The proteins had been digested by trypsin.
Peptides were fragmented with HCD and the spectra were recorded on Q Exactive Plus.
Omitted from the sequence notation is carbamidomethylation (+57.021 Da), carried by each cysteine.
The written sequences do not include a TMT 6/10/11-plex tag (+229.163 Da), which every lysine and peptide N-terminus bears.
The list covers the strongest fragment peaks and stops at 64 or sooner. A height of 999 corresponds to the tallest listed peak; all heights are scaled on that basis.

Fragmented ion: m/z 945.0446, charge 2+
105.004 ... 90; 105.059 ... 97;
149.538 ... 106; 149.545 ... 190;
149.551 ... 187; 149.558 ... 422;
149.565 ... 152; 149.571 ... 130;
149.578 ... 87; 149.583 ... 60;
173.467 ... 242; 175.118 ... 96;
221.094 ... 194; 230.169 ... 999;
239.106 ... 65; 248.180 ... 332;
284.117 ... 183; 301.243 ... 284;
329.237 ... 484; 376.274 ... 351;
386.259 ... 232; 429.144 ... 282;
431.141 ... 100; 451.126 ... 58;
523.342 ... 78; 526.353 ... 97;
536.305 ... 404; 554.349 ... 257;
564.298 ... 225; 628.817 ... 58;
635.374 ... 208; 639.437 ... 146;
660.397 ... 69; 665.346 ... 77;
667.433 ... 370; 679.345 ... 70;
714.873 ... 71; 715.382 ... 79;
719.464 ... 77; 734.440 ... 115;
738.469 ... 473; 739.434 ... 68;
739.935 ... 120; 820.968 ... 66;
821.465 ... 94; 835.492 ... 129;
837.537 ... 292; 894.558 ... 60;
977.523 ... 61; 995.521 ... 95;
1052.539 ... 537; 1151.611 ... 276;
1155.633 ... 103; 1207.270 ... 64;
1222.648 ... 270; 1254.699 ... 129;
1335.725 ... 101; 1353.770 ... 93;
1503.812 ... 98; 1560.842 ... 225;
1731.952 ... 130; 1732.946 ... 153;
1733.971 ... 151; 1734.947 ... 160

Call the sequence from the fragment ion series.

The precursor appears at m/z 945.0446 with charge 2+; its neutral mass is 1888.075 Da.

Starting from water plus a proton (19.018), the y series reads from the C-terminus:
y1 376.274: +357.256 = K(+229.16)
y2 536.305: +160.031 = C(+57.02)
y3 635.374: +99.069 = V
y4 734.440: +99.066 = V
y5 835.492: +101.052 = T
y6 995.521: +160.029 = C(+57.02)
y7 1052.539: +57.018 = G
y8 1151.611: +99.072 = V
y9 1222.648: +71.037 = A
y10 1335.725: +113.077 = L/I
y12 1503.812: +168.087 = a gap that fits A + P (order open)
y13 1560.842: +57.030 = G
Last y -> MH+ (whole peptide): 328.24 = V with the terminal +229.16

The b ladder begins at 1.007 (a proton) and is read from the N-terminus:
b1 329.237: +328.230 = V with the terminal +229.16
b2 386.259: +57.022 = G
b4 554.349: +168.090 = a gap that fits A + P (order open)
b5 667.433: +113.084 = L/I
b6 738.469: +71.036 = A
b7 837.537: +99.068 = V
b8 894.558: +57.021 = G
b10 1155.633: +261.075 = a gap that fits C(+57.02) + T, or M(+15.99) + N (order open)
b11 1254.699: +99.066 = V
b12 1353.770: +99.071 = V
Gap from the last b ion to MH+ - H2O: 517.30 = a gap that fits C(+57.02) + K(+229.16) (order open)

Combined: VG<168.090>LAVGCTVVCK. These steps give only the mass of each gap. Leu and Ile weigh the same, so both are written L.

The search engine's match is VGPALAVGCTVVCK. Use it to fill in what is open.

PA accounts for the 168.090 gap (calc. 168.090).
Calculated mass 1888.068 Da; observed 1888.075 Da.

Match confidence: 90%
Assigned peaks: 230.17 whole tag, 301.24 a1, 329.24 b1, 376.27 y1, 386.26 b2, 526.35 a4, 536.31 y2, 554.35 b4, 635.37 y3, 639.44 a5, 667.43 b5, 734.44 y4, 738.47 b6, 835.49 y5, 837.54 b7, 894.56 b8, 995.52 y6, 1052.54 y7, 1151.61 y8, 1155.63 b10, 1222.65 y9, 1254.70 b11, 1335.73 y10, 1353.77 b12, 1503.81 y12, 1560.84 y13